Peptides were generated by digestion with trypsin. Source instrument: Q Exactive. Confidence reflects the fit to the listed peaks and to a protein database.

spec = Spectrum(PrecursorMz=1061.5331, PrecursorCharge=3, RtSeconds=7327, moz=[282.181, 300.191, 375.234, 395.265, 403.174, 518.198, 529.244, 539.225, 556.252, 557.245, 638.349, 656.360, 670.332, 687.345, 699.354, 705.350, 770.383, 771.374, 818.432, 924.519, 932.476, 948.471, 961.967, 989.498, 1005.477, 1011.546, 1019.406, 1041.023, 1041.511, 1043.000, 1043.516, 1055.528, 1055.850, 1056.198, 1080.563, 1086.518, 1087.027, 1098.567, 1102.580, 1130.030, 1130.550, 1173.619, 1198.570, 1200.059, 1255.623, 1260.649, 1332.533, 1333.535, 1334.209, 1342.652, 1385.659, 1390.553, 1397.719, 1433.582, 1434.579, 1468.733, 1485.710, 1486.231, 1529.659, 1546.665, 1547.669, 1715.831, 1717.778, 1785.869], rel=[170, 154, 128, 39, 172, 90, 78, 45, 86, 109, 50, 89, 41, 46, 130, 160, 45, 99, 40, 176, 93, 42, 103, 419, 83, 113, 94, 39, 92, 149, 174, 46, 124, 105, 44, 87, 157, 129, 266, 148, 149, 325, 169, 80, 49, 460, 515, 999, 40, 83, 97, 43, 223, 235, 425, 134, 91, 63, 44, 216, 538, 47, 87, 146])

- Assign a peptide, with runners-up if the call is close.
  VLSLSSSLHSSPNNSGFAHSALGNLSNESLR
Match confidence: 99%
Runners-up: n/a

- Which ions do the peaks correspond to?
  375.234: y3, 705.350: y6, 818.432: y7, 932.476: y8, 989.498: y9, 1102.580: y10, 1173.619: y11, 1260.649: y12, 1397.719: y13, 699.354: y13^2, 1468.733: y14, 1043.000: y20^2, 1086.518: y21^2, 1130.030: y22^2, 1198.570: y23^2, 1385.659: y27^2, 1485.710: y29^2, 300.191: b3, 924.519: b9, 1011.546: b10, 1098.567: b11, 1785.869: b18, 961.967: b19^2, 1005.477: b20^2, 687.345: y6-H2O, 282.181: b3-H2O, 395.265: b4-H2O, 656.360: b7-H2O, 1080.563: b11-H2O, 1055.528: precursor-H2O^3, 1055.850: precursor-NH3^3, 1087.027: y21^2 M+1